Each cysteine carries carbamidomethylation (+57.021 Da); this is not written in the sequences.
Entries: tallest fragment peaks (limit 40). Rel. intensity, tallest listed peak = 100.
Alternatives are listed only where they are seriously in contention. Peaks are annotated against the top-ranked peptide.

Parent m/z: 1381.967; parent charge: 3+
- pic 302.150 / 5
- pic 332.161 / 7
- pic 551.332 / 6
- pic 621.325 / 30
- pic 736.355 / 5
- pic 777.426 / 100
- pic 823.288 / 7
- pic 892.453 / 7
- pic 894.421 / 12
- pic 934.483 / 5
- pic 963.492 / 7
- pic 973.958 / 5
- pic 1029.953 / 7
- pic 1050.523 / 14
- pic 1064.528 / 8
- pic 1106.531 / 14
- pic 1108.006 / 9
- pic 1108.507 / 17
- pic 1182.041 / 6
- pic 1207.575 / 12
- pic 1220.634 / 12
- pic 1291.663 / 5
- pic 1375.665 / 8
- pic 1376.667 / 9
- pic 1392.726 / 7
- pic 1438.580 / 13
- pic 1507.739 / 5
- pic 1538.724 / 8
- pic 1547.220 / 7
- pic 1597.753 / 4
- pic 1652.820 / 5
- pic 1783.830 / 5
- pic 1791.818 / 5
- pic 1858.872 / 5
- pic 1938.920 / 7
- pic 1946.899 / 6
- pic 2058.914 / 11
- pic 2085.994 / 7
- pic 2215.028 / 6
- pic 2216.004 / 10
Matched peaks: {"777.426": "y6", "1108.507": "y20²⁺ 13C", "1050.523": "y9", "1220.634": "y11", "1108.006": "y20²⁺", "1376.667": "y13-NH3 13C", "1375.665": "y13-NH3", "1538.724": "y28-NH3²⁺", "1392.726": "y13", "892.453": "y7", "1547.220": "y28²⁺", "332.161": "int PFS", "963.492": "y8", "551.332": "y4", "2215.028": "y20", "1507.739": "y14", "302.150": "int GPF", "1291.663": "y12", "1791.818": "y33²⁺", "1597.753": "y29²⁺"}
Best candidate: FLGPFSEGDTPAYLTGEFPGDYGW[+31.9898]DTAGLSADPETFKR
Confidence: 35%
Competing matches: other (65%)
Neutral mass: 4142.879 Da

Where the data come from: In terms of species, the sample is from Chlamydomonas reinhardtii. The study examines how the LHC-like protein LHL4, induced by UV-B and blue light photoreceptor signalling in Chlamydomonas reinhardtii, protects photosystem II under light stress. Crosslinking mass spectrometry was applied to LHL4-containing blue native gel bands from thylakoids to map its interaction with monomeric photosystem II core complexes. Digestion protease: trypsin. The instrument was Orbitrap Exploris 480.